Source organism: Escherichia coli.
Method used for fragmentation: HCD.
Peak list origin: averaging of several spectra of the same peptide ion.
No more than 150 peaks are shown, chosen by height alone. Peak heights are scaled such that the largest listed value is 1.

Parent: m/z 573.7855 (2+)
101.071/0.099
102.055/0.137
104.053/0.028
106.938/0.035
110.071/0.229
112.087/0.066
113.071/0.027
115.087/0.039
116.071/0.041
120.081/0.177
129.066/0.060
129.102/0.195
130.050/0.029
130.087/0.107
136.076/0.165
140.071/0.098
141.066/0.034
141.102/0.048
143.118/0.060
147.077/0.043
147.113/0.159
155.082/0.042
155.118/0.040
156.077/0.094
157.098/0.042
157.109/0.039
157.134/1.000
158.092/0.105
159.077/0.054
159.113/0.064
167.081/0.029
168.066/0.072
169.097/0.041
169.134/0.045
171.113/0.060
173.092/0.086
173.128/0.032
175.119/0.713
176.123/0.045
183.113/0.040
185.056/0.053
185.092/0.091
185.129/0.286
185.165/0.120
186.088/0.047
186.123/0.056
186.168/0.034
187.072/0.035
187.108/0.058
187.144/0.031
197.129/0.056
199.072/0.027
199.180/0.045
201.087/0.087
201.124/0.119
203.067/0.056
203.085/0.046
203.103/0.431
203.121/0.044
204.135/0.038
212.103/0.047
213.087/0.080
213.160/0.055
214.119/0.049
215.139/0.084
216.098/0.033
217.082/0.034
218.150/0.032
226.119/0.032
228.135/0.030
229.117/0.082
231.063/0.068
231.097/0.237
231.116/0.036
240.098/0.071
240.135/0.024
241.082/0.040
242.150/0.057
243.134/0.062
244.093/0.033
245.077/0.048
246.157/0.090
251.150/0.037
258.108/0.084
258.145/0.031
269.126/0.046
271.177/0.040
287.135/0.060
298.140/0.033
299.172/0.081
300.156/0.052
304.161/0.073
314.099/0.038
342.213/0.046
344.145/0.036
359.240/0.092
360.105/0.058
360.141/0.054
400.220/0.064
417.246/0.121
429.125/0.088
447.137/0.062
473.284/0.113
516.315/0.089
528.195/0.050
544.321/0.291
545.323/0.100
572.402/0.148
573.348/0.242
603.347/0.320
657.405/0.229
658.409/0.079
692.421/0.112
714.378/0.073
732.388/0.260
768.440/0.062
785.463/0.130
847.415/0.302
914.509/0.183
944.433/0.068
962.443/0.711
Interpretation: ALDDESVIER
Certainty: near certain
PTMs: none; Elemental formula: C47H79N13O20; Matched intensity: 38%; Order taken from the database: A1-L2
What each peak is:
  102.055 immonium E
  112.087 immonium R-NH3
  157.109 y(1)-H2O+
  157.134 a(2)+
  158.092 y(1)-NH3+
  175.119 y(1)+
  176.123 y(1)+ M+1
  185.129 b(2)+
  287.135 y(2)-NH3+
  300.156 b(3)+
  304.161 y(2)+
  344.145 LDD internal
  360.105 DDE internal
  400.220 y(3)-NH3+
  417.246 y(3)+
  447.137 DDES internal
  516.315 y(4)+
  603.347 y(5)+
  714.378 y(6)-H2O+
  732.388 y(6)+
  847.415 y(7)+
  944.433 y(8)-H2O+
  962.443 y(8)+